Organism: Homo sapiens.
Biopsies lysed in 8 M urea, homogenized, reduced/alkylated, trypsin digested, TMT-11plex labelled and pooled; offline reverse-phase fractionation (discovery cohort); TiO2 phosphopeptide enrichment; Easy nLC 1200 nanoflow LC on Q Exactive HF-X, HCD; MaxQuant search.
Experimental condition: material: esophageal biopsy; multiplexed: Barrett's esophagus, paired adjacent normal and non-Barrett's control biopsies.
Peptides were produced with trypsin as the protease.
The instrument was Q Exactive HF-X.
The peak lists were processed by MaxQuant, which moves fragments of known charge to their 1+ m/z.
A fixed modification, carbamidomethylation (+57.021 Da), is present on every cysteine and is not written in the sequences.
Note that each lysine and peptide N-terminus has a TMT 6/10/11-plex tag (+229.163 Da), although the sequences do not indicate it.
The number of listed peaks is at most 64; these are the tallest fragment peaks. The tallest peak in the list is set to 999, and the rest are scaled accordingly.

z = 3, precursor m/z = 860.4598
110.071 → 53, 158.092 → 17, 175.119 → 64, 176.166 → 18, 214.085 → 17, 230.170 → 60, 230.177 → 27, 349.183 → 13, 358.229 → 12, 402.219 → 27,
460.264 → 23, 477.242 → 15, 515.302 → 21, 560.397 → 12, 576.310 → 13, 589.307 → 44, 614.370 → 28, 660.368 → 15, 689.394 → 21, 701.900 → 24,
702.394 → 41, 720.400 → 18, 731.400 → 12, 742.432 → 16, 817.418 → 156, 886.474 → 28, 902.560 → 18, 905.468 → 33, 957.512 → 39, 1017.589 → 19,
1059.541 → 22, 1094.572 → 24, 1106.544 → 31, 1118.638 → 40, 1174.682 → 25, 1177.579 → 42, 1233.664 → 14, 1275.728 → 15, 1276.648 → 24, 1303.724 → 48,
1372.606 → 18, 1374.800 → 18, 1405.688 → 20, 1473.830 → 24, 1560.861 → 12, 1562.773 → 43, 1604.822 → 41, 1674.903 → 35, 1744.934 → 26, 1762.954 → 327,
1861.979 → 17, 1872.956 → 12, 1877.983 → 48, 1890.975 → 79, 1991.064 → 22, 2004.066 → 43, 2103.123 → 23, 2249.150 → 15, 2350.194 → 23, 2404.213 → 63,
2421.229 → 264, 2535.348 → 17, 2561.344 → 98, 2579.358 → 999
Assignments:
175.12 y1
349.18 y3
477.24 y4
576.31 y5
689.39 y6
905.47 y8
1106.54 y10
1177.58 y11
1276.65 y12
1405.69 y13
1762.95 y14
1877.98 y15
1991.06 y16
2249.15 y18
460.26 b2
589.31 b3
702.39 b4
817.42 b5
1174.68 b6
1303.72 b7
701.90 b8^2
1473.83 b9
1560.86 b10
1674.90 b11
1890.98 b13
2004.07 b14
2103.12 b15
158.09 y1-NH3
1744.93 b12-NH3
1872.96 b13-H2O
1275.73 a7
2579.36 prec
230.17 cleaved tag
Leading candidate: TEELN[Deamidated]KEVASNSELVQSSR (confidence 0.99)
Modifications: deamidation on N5
Chemical formula: C102[13C]8H185N27[15N]2O41
Precursor mass error: +3.2 ppm
Explained intensity: 69%
Backbone bonds with an ion: 16 of 18
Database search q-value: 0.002
Protein's organism: Homo sapiens
Neutral mass: 2578.358 Da
Order not fixed by the main ion series: S12-E13